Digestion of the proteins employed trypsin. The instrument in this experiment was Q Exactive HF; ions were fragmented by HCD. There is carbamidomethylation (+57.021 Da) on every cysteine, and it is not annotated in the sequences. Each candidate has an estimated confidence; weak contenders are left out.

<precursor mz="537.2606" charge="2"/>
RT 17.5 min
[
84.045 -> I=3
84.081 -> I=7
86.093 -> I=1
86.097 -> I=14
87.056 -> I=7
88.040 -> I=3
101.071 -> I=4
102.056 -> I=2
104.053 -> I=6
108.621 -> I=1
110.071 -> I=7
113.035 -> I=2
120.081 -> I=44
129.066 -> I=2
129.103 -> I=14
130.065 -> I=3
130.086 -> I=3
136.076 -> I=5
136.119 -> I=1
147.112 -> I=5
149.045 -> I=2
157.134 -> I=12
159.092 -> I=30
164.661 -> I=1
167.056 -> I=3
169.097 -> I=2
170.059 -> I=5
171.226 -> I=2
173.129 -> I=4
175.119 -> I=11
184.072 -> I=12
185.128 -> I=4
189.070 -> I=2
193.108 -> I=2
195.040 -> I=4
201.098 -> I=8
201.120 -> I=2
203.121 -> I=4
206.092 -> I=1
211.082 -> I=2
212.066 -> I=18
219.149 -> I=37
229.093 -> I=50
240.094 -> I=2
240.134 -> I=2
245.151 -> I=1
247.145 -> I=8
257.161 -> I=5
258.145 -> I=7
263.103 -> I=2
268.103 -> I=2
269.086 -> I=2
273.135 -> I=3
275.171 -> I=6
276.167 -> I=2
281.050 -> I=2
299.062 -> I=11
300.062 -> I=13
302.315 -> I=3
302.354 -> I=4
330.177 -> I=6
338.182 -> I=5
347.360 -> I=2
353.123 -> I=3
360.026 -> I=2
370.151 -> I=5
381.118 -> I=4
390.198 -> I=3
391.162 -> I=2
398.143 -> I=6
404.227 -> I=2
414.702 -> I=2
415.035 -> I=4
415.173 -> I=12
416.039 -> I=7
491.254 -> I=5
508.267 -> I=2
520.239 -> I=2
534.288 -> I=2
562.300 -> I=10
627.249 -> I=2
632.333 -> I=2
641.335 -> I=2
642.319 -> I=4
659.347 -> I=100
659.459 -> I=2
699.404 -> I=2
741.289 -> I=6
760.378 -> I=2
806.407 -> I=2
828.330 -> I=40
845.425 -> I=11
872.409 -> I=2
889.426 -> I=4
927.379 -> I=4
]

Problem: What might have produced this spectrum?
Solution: NNWPASTQR
Match probability: 99%

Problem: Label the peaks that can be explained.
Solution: 175.119: y1 | 404.227: y3 | 491.254: y4 | 562.300: y5 | 659.347: y6 | 330.177: y6^2+ | 845.425: y7 | 229.093: b2 | 415.173: b3 | 273.135: y5-NH3^2+ | 641.335: y6-H2O | 642.319: y6-NH3 | 414.702: y7-NH3^2+ | 211.082: b2-H2O | 212.066: b2-NH3 | 398.143: b3-NH3 | 87.056: a1 | 201.098: a2 | 169.097: PA internal | 84.045: imm(Q-NH3) | 101.071: imm(Q) | 159.092: imm(W)

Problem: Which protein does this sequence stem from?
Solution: Leucine rich repeat family/ N-terminal domain protein/virus receptor (QR46_0422, A0A132P0R2), residues 42 to 50.

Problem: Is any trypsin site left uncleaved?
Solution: There are none.